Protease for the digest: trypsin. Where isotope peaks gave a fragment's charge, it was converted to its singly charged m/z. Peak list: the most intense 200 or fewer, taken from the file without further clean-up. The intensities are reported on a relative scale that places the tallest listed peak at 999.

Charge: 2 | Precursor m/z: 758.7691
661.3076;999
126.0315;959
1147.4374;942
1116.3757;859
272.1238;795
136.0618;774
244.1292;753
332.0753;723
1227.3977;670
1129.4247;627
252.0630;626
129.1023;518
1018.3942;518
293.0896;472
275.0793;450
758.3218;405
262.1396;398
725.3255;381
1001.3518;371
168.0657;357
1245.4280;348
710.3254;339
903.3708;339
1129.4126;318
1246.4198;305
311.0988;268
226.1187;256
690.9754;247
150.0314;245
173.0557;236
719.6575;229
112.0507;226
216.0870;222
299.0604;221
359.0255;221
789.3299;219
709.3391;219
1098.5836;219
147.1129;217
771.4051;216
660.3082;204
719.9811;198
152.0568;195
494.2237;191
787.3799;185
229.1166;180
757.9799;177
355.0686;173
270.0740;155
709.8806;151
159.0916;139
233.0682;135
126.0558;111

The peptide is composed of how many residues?
Residues: 13.

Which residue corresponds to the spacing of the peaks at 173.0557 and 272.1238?
The interval measures 99.0681 and matches valine (V), residue mass 99.0684.

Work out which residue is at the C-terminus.
K (lysine).

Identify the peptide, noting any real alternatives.
DGVEDNS[Phospho]DDDLDK [99%]

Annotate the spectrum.
147.1129 is y1, 262.1396 is y2, 1001.3518 is y8, 1116.3757 is y9, 1245.4280 is y10, 173.0557 is b2, 272.1238 is b3, 129.1023 is y1-H2O, 789.3299 is y7-H3PO4, 903.3708 is y8-H3PO4, 1018.3942 is y9-H3PO4, 1147.4374 is y10-H3PO4, 1227.3977 is y10-H2O, 244.1292 is a3

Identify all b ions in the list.
b2 and b3.

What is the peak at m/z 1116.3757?
The m/z 1116.3757 peak is y9, meaning the last 9 residues (DNSDDDLDK), charge 1+.

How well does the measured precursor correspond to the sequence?
The mass error is -0.9 ppm, as the calculated m/z is 758.7698.

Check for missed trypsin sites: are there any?
No.